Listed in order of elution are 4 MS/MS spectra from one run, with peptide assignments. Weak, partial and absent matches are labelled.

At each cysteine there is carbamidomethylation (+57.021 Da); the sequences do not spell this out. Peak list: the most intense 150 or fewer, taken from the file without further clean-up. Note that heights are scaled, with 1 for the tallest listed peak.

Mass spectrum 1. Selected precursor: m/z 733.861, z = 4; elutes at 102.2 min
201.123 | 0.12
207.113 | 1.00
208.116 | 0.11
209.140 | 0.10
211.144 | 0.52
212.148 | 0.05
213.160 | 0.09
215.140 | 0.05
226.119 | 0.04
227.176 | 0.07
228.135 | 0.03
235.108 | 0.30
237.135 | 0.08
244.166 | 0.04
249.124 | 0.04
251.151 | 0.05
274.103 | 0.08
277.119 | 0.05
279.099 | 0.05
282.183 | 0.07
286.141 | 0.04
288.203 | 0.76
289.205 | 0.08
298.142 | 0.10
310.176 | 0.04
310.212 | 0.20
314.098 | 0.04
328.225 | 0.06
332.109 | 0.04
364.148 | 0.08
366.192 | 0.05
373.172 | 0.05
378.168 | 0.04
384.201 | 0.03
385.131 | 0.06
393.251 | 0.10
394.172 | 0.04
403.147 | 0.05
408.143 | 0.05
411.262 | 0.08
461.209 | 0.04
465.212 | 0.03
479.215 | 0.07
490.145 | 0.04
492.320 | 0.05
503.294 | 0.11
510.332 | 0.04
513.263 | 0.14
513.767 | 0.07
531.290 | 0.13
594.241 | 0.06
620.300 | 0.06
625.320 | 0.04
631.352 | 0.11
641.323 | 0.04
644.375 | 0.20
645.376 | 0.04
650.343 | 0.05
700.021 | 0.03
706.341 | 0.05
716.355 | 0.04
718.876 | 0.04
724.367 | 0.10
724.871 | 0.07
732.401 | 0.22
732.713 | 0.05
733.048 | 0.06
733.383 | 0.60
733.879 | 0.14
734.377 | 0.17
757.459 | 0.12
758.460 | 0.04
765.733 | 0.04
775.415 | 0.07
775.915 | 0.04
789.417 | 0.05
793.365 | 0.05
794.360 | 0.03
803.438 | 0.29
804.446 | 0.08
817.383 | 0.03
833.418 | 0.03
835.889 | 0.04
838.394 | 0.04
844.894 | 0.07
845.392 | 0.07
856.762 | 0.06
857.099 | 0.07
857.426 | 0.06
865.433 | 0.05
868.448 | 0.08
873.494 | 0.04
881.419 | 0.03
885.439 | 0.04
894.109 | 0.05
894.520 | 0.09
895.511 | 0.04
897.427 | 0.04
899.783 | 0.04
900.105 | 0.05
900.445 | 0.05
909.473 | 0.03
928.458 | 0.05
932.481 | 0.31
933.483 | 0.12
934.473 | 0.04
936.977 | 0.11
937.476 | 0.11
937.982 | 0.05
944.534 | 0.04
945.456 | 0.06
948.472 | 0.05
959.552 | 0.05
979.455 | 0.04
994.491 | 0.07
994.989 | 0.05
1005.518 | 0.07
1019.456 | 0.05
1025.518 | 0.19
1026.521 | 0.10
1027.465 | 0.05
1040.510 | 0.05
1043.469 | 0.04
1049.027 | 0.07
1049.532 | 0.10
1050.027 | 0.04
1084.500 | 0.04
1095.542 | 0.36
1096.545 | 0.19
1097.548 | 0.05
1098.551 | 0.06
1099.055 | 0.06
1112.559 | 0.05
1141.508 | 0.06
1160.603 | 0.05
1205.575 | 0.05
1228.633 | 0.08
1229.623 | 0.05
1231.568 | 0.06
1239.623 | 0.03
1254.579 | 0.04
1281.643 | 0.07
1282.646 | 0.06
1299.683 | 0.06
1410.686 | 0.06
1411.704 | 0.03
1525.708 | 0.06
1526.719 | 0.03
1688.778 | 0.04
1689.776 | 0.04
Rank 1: SFESDAVVSHHADLHAGNYHLIGADLR via the M+1 peak, probability 0.99
Bonds covered: 18 of 26
What each peak is: 207.11 (a2), 208.12 (a2 iso1), 235.11 (b2), 274.10 (internal-SDA), 286.14 (internal-DAV), 288.20 (y2), 289.21 (y2 iso1), 314.10 (internal-ESD-H2O), 332.11 (internal-ESD), 364.15 (b3), 373.17 (internal-SDAV), 403.15 (internal-ESDA), 531.29 (y5), 644.38 (y6), 645.38 (y6 iso1), 650.34 (y12 2+), 718.88 (y13 2+), 757.46 (y7), 758.46 (y7 iso1), 765.73 (y21 3+), 775.42 (y14 2+), 775.92 (y14 2+ iso1), 789.42 (y22 3+), 817.38 (b8-H2O), 856.76 (y24 3+), 857.10 (y24 3+ iso1), 857.43 (y24 3+ iso2), 868.45 (y16 2+), 894.52 (y8), 899.78 (y25 3+), 928.46 (y17-NH3 2+), 936.98 (y17 2+), 937.48 (y17 2+ iso1), 937.98 (y17 2+ iso2), 1005.52 (y18 2+), 1019.46 (b19 2+), 1040.51 (y19-NH3 2+), 1049.03 (y19 2+), 1049.53 (y19 2+ iso1), 1050.03 (y19 2+ iso2), 1098.55 (y20 2+), 1099.06 (y20 2+ iso1), 1228.63 (y11), 1299.68 (y12)

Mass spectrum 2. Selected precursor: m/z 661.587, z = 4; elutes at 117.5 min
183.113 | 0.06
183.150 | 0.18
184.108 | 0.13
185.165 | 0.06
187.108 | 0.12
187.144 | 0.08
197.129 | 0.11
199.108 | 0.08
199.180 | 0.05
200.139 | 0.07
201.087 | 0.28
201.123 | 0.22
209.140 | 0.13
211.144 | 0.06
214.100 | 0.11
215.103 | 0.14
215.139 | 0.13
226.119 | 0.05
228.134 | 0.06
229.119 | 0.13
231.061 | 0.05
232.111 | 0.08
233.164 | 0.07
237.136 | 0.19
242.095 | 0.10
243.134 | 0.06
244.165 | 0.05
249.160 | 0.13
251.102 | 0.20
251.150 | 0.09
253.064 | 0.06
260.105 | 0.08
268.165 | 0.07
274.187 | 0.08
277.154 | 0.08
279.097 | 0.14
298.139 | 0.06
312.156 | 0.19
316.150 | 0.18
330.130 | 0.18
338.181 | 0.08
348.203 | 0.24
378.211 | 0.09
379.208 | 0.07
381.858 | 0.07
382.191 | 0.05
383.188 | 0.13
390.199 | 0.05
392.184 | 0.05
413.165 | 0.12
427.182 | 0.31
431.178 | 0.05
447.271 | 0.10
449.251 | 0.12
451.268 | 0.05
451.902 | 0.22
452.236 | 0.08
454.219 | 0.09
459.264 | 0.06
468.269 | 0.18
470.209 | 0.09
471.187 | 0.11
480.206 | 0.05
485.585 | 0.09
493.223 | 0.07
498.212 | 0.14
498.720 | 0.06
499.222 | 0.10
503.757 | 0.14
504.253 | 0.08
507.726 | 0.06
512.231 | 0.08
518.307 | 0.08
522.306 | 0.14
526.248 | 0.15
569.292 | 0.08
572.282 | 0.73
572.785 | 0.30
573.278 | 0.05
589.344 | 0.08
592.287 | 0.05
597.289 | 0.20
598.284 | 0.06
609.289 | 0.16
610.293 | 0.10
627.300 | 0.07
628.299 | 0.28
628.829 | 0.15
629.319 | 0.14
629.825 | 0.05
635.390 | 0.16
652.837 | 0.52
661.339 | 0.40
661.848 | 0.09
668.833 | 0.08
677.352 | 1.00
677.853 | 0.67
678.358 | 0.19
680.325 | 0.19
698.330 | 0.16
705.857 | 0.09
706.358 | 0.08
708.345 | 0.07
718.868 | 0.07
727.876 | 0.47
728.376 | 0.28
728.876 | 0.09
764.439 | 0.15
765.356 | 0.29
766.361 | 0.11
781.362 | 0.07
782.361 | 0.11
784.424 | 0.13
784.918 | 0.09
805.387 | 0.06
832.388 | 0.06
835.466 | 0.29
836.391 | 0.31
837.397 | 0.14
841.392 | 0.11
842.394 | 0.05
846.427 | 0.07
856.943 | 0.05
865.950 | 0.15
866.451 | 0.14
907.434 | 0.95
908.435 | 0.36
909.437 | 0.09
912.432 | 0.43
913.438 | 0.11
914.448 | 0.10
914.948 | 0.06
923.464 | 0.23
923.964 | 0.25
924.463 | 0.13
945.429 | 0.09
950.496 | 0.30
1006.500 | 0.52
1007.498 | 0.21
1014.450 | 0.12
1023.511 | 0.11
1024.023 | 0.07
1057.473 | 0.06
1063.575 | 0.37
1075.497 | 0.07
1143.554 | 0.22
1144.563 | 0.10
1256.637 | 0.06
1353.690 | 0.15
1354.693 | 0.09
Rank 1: APVDDVTVDYLTPLHVAAHCGHVR via the M+1 peak, probability 0.98
Bonds covered: 19 of 23
What each peak is: 183.11 (internal-VT-H2O), 183.15 (internal-PL-CO), 187.11 (internal-VD-CO), 187.14 (internal-LT-CO), 197.13 (internal-PV), 199.11 (internal-TP), 201.12 (internal-VT), 209.14 (internal-HV-CO), 211.14 (internal-PL), 215.10 (internal-VD), 215.14 (internal-LT), 231.06 (internal-DD), 237.14 (internal-HV), 249.16 (internal-YL-CO), 251.10 (internal-DY-CO), 251.15 (internal-LH), 268.17 (b3), 274.19 (y2), 277.15 (internal-YL), 279.10 (internal-DY), 298.14 (internal-DVT-H2O), 312.16 (internal-PVD), 316.15 (internal-DVT), 330.13 (internal-VDD), 348.20 (internal-PLH), 379.21 (internal-HVAA), 381.86 (y10 3+), 382.19 (y10 3+ iso1), 383.19 (b4), 392.18 (internal-DYL), 427.18 (internal-PVDD), 431.18 (internal-DDVT), 447.27 (internal-PLHV), 449.25 (internal-TPLH), 451.90 (y12 3+), 452.24 (y12 3+ iso1), 454.22 (y8 2+), 468.27 (y4), 480.21 (b5-H2O), 485.59 (y13 3+), 498.21 (b5), 503.76 (y9 2+), 518.31 (internal-PLHVA), 526.25 (internal-PVDDV), 569.29 (a6), 572.28 (y10 2+), 572.79 (y10 2+ iso1), 589.34 (internal-PLHVAA), 597.29 (b6), 627.30 (internal-PVDDVT), 628.30 (y5), 628.83 (y11 2+), 661.34 (precursor 4+), 668.83 (y12-NH3 2+), 677.35 (y12 2+), 677.85 (y12 2+ iso1), 678.36 (y12 2+ iso2), 680.33 (b7-H2O), 698.33 (b7), 718.87 (y13-H2O 2+), 727.88 (y13 2+), 728.38 (y13 2+ iso1), 728.88 (y13 2+ iso2), 765.36 (y6), 766.36 (y6 iso1), 784.42 (y14 2+), 784.92 (y14 2+ iso1), 836.39 (y7), 837.40 (y7 iso1), 856.94 (y15-H2O 2+), 865.95 (y15 2+), 866.45 (y15 2+ iso1), 907.43 (y8), 908.44 (y8 iso1), 909.44 (y8 iso2), 912.43 (b9), 913.44 (b9 iso1), 914.45 (b9 iso2), 923.46 (y16 2+), 923.96 (y16 2+ iso1), 924.46 (y16 2+ iso2), 1006.50 (y9), 1007.50 (y9 iso1), 1023.51 (y18 2+), 1057.47 (b10-H2O), 1075.50 (b10), 1143.55 (y10), 1144.56 (y10 iso1), 1256.64 (y11), 1353.69 (y12), 1354.69 (y12 iso1)

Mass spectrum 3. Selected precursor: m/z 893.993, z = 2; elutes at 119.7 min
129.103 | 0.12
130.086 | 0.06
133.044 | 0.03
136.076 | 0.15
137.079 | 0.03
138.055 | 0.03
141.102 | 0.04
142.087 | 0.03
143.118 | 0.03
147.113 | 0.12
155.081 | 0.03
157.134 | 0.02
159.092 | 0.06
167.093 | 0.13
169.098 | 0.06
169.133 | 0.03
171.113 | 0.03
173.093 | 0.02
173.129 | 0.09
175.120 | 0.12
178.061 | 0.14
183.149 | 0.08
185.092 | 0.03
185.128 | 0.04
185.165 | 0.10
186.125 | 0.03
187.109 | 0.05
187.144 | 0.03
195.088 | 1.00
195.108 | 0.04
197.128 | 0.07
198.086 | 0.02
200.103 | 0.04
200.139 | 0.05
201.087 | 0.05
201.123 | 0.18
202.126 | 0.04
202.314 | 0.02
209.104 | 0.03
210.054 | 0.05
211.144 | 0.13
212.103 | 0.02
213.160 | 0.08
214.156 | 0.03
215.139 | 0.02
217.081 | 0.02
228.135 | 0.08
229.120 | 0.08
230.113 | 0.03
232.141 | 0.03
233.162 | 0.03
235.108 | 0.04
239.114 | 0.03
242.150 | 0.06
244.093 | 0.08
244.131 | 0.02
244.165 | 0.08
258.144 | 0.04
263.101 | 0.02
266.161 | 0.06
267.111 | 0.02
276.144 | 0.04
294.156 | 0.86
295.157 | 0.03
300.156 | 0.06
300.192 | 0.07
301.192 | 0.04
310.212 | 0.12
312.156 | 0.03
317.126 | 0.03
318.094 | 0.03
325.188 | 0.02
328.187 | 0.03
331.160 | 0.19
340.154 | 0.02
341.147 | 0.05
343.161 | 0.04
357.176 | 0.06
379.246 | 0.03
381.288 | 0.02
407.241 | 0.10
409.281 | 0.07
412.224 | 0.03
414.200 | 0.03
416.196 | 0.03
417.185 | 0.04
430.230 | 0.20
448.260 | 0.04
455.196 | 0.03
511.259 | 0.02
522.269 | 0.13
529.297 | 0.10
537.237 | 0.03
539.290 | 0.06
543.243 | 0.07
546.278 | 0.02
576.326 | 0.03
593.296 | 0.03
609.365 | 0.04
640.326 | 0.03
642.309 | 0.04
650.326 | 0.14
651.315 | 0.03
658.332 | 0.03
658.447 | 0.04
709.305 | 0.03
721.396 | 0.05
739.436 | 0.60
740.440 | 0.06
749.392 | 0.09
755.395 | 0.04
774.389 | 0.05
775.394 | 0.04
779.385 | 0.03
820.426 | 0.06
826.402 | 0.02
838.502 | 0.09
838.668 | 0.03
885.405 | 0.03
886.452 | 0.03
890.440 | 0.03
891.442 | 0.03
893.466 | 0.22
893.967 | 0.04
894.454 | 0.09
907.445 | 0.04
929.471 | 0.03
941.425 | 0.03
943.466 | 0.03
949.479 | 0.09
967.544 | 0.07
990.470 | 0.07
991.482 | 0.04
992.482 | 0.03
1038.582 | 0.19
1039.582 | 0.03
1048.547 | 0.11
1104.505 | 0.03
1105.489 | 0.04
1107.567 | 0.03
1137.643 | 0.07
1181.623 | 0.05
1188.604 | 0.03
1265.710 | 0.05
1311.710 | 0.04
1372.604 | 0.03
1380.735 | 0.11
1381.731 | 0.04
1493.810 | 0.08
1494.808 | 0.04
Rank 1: GHVIDQVAEVPLVVSD[Dehydrated]K, probability 0.80; or GHVIDQVAEVPLVVS[Dehydrated]DK, probability 0.10
Same sequence; the site is what is uncertain.
What each peak is, assuming the first: 129.10 (y1-H2O), 130.09 (y1-NH3), 143.12 (internal-VA-CO), 147.11 (y1), 167.09 (a2), 169.10 (internal-VS-H2O), 169.13 (internal-VP-CO), 171.11 (internal-VA), 173.09 (internal-AE-CO), 183.15 (internal-PL-CO), 185.17 (internal-VI-CO), 187.11 (internal-VS), 195.09 (b2), 197.13 (internal-VP), 200.14 (internal-QV-CO), 201.09 (internal-AE), 201.12 (internal-ID-CO), 202.13 (internal-ID-CO iso1), 211.14 (internal-PL), 213.16 (internal-VI), 228.14 (internal-QV), 229.12 (internal-ID), 244.09 (internal-DQ), 244.13 (y2), 266.16 (a3), 276.14 (b3-H2O), 294.16 (b3), 295.16 (b3 iso1), 300.16 (internal-VAE), 310.21 (internal-VPL), 328.19 (internal-VID), 331.16 (y3), 343.16 (internal-DQV), 357.18 (internal-IDQ), 379.25 (a4), 407.24 (b4), 409.28 (internal-VPLV), 412.22 (y4-H2O), 414.20 (internal-DQVA), 430.23 (y4), 522.27 (b5), 529.30 (y5), 650.33 (b6), 721.40 (a7), 739.44 (y7), 740.44 (y7 iso1), 749.39 (b7), 820.43 (b8), 838.50 (y8), 949.48 (b9), 967.54 (y9), 1038.58 (y10), 1039.58 (y10 iso1), 1048.55 (b10), 1137.64 (y11), 1265.71 (y12), 1380.74 (y13), 1381.73 (y13 iso1), 1493.81 (y14), 1494.81 (y14 iso1)

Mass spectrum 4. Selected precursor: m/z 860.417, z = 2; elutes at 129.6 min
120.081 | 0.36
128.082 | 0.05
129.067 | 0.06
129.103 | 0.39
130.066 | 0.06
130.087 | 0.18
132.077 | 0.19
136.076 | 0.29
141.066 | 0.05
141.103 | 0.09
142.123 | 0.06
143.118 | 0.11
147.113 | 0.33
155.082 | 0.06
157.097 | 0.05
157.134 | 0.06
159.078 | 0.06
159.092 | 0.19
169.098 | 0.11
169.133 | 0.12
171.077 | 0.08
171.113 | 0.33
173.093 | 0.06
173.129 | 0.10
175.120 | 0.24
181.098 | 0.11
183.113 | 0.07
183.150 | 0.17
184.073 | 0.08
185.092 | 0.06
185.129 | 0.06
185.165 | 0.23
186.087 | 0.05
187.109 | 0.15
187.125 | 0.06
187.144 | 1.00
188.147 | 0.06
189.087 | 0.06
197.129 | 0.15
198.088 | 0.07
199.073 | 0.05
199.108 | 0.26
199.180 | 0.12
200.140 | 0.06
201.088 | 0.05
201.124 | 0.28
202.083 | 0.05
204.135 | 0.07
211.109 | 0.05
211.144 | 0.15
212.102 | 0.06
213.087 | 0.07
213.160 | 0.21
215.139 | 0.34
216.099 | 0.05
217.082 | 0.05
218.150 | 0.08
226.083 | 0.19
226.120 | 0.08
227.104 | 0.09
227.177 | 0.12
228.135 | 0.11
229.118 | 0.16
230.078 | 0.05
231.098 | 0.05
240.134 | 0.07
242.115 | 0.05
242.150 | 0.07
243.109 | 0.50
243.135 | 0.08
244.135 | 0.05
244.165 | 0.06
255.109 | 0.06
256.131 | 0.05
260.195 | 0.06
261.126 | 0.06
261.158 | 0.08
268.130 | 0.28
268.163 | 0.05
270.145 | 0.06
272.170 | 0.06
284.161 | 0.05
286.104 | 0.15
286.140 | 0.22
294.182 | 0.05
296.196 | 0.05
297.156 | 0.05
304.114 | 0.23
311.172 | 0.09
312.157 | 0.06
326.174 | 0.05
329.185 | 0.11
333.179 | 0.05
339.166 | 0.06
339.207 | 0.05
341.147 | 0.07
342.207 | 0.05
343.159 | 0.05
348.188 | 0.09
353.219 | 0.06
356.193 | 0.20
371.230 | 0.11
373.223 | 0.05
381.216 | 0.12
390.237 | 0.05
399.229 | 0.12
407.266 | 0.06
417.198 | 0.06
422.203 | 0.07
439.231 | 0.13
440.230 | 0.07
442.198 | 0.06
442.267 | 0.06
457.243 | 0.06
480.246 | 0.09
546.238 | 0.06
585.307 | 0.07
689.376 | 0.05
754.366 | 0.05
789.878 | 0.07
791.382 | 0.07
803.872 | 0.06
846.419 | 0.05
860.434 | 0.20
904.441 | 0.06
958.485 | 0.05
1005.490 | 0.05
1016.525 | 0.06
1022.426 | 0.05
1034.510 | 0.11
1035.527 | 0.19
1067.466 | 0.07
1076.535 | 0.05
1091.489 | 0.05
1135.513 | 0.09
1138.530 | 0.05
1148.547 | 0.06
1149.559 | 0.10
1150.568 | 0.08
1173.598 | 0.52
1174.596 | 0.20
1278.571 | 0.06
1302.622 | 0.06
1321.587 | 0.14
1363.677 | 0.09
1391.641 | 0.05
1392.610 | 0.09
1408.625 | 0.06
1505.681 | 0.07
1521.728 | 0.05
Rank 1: STDLEPATIMEENLR via the M+1 peak, probability 0.75
What each peak is: 171.08 (b2-H2O), 175.12 (y1), 189.09 (b2), 286.10 (b3-H2O), 304.11 (b3), 417.20 (b4), 546.24 (b5), 791.38 (y6), 904.44 (y7), 1005.49 (y8), 1076.54 (y9), 1173.60 (y10), 1174.60 (y10 iso1), 1302.62 (y11)

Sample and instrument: The study covers Caenorhabditis elegans and Homo sapiens. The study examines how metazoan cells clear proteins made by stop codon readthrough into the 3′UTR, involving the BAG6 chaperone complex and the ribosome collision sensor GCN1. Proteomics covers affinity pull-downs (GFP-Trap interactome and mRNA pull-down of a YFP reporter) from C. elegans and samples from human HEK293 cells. The digest was prepared with trypsin. Instrument = Q Exactive HF; fragmentation = HCD.